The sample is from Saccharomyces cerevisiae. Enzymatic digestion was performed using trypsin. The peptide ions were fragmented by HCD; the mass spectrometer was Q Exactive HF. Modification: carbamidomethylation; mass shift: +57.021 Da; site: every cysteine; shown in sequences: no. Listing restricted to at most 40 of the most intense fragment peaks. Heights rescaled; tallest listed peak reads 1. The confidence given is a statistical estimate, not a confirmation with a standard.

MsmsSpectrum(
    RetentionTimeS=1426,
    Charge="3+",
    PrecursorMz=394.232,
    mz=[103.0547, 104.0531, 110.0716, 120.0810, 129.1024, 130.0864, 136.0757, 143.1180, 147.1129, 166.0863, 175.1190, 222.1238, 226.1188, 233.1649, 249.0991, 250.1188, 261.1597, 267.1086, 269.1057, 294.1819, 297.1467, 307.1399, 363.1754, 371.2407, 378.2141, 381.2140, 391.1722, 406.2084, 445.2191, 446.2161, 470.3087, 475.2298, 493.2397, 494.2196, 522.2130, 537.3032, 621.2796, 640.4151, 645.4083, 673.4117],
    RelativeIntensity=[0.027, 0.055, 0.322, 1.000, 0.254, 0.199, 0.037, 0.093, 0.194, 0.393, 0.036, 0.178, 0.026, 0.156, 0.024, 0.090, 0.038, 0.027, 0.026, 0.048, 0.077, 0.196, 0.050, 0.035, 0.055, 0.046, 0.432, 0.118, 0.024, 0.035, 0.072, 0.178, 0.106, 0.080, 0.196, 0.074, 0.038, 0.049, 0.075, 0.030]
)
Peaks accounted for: nothing assigned
Best candidate: no confident match